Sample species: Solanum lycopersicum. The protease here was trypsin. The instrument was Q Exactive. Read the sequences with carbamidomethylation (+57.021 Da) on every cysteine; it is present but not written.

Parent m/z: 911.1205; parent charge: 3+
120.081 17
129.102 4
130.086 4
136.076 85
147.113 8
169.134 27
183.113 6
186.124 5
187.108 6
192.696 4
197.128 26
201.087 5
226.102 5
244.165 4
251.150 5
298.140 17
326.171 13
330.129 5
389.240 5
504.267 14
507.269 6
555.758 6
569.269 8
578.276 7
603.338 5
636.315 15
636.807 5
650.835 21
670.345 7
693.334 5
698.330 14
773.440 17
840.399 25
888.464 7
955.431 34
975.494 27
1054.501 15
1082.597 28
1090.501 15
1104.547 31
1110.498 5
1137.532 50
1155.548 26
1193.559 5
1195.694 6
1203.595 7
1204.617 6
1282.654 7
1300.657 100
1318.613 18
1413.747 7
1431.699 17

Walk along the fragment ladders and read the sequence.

Precursor: m/z 911.1205; charge: 3+; neutral mass: 2730.340 Da.

y ions read from the C-terminal end; the starting point is water plus a proton (19.018):
y1 147.113: +128.095 = K
y3 389.240: +242.127 = tentatively E + L/I, or K + N, order unknown
y4 504.267: +115.027 = D
y5 603.338: +99.071 = V
y7 773.440: +170.102 = tentatively A + V, or G + L/I, order unknown
y8 888.464: +115.024 = D
y9 975.494: +87.030 = S
y10 1104.547: +129.053 = E
y12 1300.657: +196.110 = tentatively P + V, order unknown
y13 1413.747: +113.090 = L/I
Step from the last y ion to MH+: 1317.60 = residues left unassigned

Here is the b series, read from the N-terminus and starting from a proton (1.007):
b2 251.150: +250.143 = tentatively H + L/I, order unknown
b4 507.269: +256.119 = tentatively Q + Q
b5 636.315: +129.046 = E
b6 693.334: +57.019 = G
b7 840.399: +147.065 = F
b8 955.431: +115.032 = D
b9 1054.501: +99.070 = V
b10 1155.548: +101.047 = T
b11 1318.613: +163.065 = Y
b12 1431.699: +113.086 = L/I

What the steps support is (250.143 Da)(256.119 Da)EGFDVTYL(196.110 Da)ESD(170.102 Da)VD(242.127 Da)K; they leave the rest open. L stands for leucine or isoleucine, which have the same mass.

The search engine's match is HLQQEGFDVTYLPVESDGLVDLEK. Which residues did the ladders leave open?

HL weighs 250.143, for the gap of 250.143.
QQ weighs 256.117, for the gap of 256.119.
PV weighs 196.121, for the gap of 196.110.
GL weighs 170.106, for the gap of 170.102.
LE weighs 242.127, for the gap of 242.127.
Calculated mass 2730.339 Da; observed 2730.340 Da.

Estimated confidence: very high
Fragment ions:
- 120.081: immonium F
- 129.102: y1-H2O
- 130.086: y1-NH3
- 136.076: immonium Y
- 147.113: y1
- 169.134: internal PV-CO
- 197.128: internal PV
- 251.150: b2
- 326.171: internal PVE
- 389.240: y3
- 504.267: y4
- 507.269: b4
- 569.269: b10-H2O++
- 578.276: b10++
- 603.338: y5
- 636.315: b5
- 650.835: y12++
- 693.334: b6
- 773.440: y7
- 840.399: b7
- 888.464: y8
- 955.431: b8
- 975.494: y9
- 1054.501: b9
- 1104.547: y10
- 1137.532: b10-H2O
- 1155.548: b10
- 1203.595: y11
- 1282.654: y12-H2O
- 1300.657: y12
- 1318.613: b11
- 1413.747: y13
- 1431.699: b12